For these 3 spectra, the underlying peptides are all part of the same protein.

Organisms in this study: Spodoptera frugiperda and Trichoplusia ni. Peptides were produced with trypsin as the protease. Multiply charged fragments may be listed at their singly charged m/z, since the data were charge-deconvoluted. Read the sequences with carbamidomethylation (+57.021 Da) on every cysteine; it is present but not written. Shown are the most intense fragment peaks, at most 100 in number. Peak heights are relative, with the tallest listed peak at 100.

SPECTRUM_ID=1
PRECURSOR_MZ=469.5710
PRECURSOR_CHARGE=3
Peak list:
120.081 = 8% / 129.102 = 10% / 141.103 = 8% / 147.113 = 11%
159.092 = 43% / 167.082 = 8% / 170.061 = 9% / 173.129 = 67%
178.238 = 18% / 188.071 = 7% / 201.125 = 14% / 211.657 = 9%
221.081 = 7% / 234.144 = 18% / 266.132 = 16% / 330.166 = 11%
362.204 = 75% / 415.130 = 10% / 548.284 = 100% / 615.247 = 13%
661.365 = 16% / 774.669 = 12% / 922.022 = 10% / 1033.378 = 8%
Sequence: SIEMDGLLWGASK
Estimated probability: 99%
Assigned peaks:
y1-H2O	129.102
y1	147.113
imm W	159.092
a2	173.129
b2	201.125
y2	234.144
y5-NH3^2+	266.132
b3	330.166
y4	362.204
y5	548.284
b6-H2O	615.247
y6	661.365

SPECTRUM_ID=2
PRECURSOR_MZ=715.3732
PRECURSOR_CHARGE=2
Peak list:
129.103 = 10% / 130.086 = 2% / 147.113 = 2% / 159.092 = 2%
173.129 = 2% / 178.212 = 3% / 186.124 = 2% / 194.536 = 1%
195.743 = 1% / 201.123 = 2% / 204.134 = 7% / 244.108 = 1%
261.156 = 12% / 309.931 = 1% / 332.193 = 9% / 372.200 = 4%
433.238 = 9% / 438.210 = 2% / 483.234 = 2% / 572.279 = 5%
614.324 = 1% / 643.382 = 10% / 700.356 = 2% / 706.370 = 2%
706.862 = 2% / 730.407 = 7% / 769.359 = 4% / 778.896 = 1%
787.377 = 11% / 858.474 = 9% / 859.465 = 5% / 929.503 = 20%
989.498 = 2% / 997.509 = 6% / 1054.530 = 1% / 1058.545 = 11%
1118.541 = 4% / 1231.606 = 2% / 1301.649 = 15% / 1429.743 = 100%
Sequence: KGWEAGASPLTAGGK
Estimated probability: 99%
Assigned peaks:
y1-H2O	129.103
y1-NH3	130.086
y1	147.113
imm W	159.092
b2	186.124
y2	204.134
int. GW	244.108
y3	261.156
y4	332.193
b3	372.200
y5	433.238
b4-H2O	483.234
b5	572.279
y7	643.382
precursor-H2O^2+	706.370
precursor-NH3^2+	706.862
y8	730.407
b8-H2O	769.359
b8	787.377
y10	858.474
y11	929.503
b10	997.509
y12	1058.545
y14	1301.649
precursor	1429.743

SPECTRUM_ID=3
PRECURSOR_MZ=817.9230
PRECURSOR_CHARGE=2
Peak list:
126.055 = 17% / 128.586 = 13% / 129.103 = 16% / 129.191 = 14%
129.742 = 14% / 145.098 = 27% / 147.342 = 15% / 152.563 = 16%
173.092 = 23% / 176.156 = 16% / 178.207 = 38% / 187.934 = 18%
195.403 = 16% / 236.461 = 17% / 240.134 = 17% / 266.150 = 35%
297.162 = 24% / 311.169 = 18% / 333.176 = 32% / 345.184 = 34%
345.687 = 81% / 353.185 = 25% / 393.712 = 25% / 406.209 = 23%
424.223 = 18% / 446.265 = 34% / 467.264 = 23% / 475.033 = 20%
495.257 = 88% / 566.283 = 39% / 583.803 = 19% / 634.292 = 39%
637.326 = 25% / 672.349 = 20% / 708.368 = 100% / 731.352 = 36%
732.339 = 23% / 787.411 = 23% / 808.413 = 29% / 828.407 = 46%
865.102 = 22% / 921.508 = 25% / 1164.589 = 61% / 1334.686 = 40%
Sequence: TAQGLNELNTFLADK
Estimated probability: 99%
Assigned peaks:
y1-H2O	129.103
a2	145.098
b2	173.092
y3	333.176
y4	446.265
y7	808.413
y8	921.508
y10	1164.589
y12	1334.686

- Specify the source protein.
  Elongation factor 1-beta' (LOC113507643, A0A7E5WZM8, Trichoplusia ni).

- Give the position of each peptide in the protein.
  TAQGLNELNTFLADK (8-22), KGWEAGASPLTAGGK (68-82), SIEMDGLLWGASK (163-175).

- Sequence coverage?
  Out of 224 residues, 43; that is 19%.